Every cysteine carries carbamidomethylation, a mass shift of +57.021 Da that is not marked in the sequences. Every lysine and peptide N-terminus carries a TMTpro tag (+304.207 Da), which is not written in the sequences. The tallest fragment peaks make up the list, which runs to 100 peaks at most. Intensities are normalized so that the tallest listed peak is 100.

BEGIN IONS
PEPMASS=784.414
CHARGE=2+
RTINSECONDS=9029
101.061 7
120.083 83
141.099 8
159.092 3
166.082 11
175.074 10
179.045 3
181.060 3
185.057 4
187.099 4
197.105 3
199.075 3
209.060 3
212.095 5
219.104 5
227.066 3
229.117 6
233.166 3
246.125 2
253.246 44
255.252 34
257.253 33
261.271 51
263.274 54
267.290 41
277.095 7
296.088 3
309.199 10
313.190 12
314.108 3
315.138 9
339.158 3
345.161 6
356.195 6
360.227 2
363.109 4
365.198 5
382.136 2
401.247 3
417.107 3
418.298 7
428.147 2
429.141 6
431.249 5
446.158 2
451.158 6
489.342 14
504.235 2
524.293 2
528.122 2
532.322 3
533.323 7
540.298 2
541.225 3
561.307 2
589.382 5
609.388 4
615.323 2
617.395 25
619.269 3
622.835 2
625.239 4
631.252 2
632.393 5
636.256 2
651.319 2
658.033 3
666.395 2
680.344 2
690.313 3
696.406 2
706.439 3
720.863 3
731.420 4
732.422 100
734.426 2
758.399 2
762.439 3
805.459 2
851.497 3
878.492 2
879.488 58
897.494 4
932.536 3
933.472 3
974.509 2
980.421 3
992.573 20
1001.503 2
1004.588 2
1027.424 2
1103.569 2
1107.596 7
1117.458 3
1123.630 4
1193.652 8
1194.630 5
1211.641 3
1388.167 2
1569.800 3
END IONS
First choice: LAQDFLDSQNL (firm, 99%)
Molecular formula: C63[13C]7H111N15[15N]2O23
Theoretical neutral mass: 1566.8214 Da
Share of listed intensity explained: 36%
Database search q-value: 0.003
Observed mass: 1566.813 Da
Stretches of unproven order: A2-Q3, Q9-L11
Assignments: 732.42 -> b4, 120.08 -> immonium F, 879.49 -> b5, 617.40 -> b3, 992.57 -> b6, 418.30 -> b1, 1107.60 -> b7, 356.20 -> y3-H2O, 229.12 -> y2-NH3, 1194.63 -> b8, 851.50 -> a5

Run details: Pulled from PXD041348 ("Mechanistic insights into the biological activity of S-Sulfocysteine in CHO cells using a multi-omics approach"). Source organism: Cricetulus griseus. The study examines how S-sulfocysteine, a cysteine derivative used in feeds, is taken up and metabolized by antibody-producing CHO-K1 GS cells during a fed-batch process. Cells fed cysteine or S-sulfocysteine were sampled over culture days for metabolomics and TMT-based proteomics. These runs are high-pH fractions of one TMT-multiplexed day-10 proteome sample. Conditions of this sample: run type: fraction series; strain: CHO-K1 GS; material: cells; extract: tryptic peptides, high pH reversed-phase fraction; fraction: fraction 2. The enzyme used for digestion was trypsin. Instrument | timsTOF Pro.